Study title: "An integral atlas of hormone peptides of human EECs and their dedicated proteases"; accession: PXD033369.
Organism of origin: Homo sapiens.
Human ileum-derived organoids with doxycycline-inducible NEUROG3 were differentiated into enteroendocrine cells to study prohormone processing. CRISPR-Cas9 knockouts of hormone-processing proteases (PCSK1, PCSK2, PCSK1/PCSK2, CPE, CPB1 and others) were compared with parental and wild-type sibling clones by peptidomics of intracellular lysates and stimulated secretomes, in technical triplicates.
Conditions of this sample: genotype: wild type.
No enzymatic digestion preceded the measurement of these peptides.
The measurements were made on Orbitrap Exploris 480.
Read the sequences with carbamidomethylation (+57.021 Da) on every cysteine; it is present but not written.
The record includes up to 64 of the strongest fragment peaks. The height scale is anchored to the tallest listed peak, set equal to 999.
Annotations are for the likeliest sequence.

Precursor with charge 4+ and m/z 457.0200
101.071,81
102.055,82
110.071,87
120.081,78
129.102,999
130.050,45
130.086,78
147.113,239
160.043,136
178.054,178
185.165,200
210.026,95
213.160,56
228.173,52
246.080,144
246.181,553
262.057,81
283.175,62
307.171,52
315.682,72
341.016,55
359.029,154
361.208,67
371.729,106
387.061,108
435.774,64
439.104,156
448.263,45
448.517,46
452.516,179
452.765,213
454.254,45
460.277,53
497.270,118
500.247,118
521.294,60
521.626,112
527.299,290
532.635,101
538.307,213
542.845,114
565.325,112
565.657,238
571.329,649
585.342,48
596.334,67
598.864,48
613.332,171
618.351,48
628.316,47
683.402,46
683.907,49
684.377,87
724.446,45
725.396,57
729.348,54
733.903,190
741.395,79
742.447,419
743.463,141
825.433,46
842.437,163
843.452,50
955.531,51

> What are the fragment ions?
immonium Q at 101.071, immonium E at 102.055, y1-H2O at 129.102, y1-NH3 at 130.086, y1 at 147.113, a2 at 185.165, b2 at 213.160, y2-H2O at 228.173, y2 at 246.181, int(KPG) at 283.175, b5(2+) at 307.171, y3 at 361.208, y7(2+) at 371.729, y8(2+) at 435.774, parent-H2O(4+) at 452.516, parent-NH3(4+) at 452.765, y4 at 460.277, int(PGKVD) at 497.270, int(VRED) at 500.247, b14(3+) at 527.299, y14(3+) at 538.307, y10(2+) at 542.845, y15(3+) at 571.329, b5 at 613.332, b12(2+) at 683.402, b12(2+) iso1 at 683.907, y7-H2O at 724.446, b6 at 741.395, y7 at 742.447, b7 at 842.437, b8 at 955.531

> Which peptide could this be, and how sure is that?
IVREDQTLKPGKVDVK (99%)

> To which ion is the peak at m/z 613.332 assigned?
Ion: b5. m/z: 613.332. Corresponds to the first 5 residues (IVRED), charge 1+.

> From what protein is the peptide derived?
Melanoma-derived growth regulatory protein (MIA, Q16674), residues 107 to 122.

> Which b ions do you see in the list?
b2, b5, b6, b7, b8, b12 and b14.

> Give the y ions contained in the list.
y1, y2, y3, y4, y7, y8, y10, y14 and y15.